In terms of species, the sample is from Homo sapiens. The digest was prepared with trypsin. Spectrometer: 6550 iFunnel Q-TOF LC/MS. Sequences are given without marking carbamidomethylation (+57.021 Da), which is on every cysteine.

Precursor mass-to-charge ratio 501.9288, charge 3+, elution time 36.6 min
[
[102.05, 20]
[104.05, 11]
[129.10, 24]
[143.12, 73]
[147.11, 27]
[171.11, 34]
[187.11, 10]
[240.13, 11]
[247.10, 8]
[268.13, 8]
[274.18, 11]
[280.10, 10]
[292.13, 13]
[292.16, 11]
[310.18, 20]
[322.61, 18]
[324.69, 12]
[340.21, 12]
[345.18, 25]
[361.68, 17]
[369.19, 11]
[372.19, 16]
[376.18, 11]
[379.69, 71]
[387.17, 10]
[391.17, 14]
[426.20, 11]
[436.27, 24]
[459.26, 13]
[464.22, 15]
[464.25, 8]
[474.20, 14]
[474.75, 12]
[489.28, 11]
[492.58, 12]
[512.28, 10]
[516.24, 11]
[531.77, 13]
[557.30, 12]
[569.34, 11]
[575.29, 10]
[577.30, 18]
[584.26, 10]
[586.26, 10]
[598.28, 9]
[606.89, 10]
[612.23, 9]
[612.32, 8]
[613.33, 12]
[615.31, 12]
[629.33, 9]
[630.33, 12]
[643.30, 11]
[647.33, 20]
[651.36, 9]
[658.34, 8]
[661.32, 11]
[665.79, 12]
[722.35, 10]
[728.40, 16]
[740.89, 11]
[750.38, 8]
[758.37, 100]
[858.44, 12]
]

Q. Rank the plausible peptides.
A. GLEFLSVPSTYYK (99%)

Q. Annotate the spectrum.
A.
ion	m/z
y1	147.11
y2	310.18
y5	661.32
y6	758.37
y6²⁺	379.69
b2	171.11
b6	647.33
y1-H2O	129.10
y2-H2O	292.16
y5-H2O	643.30
y11-H2O²⁺	658.34
b6-H2O	629.33
b7-H2O	728.40
a2	143.12
Imm-E	102.05

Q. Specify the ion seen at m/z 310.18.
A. m/z 310.18 represents y2, namely the last 2 residues (YK), charge 1+.

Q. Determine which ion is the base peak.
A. The identity of the m/z 758.37 peak is y6: the last 6 residues (PSTYYK), charge 1+.

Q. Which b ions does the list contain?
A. b2 and b6.